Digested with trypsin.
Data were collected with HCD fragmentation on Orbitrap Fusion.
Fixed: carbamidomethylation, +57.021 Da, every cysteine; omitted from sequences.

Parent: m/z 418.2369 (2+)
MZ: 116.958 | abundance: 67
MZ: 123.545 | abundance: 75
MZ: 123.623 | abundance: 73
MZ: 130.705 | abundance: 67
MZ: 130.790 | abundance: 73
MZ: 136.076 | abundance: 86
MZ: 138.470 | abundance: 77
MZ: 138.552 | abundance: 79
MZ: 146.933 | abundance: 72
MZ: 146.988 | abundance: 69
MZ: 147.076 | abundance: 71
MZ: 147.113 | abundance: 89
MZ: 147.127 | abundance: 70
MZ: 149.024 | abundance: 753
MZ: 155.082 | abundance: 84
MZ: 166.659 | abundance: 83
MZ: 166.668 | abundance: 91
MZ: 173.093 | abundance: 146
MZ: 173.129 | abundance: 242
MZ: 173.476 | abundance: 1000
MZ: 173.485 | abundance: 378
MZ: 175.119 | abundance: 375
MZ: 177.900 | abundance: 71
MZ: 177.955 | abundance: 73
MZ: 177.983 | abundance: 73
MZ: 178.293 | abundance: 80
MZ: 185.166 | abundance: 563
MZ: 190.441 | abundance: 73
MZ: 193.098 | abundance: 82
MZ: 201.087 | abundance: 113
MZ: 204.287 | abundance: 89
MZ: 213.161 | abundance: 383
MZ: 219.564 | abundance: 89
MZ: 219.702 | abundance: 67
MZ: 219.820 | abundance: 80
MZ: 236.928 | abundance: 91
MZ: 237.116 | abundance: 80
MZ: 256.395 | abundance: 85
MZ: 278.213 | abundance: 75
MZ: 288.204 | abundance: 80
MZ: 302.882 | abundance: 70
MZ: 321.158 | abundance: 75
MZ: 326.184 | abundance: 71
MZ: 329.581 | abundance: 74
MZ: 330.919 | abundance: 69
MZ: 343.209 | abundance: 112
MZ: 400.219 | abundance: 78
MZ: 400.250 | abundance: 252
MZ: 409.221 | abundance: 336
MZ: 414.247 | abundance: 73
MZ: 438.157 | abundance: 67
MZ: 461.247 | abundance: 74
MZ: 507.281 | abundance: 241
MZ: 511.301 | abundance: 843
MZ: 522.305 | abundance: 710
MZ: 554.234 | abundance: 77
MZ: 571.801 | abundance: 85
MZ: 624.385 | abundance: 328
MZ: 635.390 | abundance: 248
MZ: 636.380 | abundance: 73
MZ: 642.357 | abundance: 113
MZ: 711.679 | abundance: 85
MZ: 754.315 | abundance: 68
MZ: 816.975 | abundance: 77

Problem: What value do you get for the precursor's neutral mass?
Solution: In daltons, 834.459, from (m/z − 1.00728) × 2.

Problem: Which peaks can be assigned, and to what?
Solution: y1 +R at 175.119 | y3 +AY at 409.221 | y4 +L at 522.305 | y5 +I at 635.390 | b2 +EA at 201.087 | y2-NH3 at 321.158 | a2 at 173.093 | imm Y at 136.076

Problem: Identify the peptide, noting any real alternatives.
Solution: EAILAYR
Estimated confidence: 0.95

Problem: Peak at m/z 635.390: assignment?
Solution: For m/z 635.390, the assignment is y5: the last 5 residues (ILAYR), charge 1+.

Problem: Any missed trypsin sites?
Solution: Missed sites: 0.

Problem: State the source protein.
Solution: Penicillin-binding protein 1A (DVU_0633, Q72EE5), residues 144 to 150.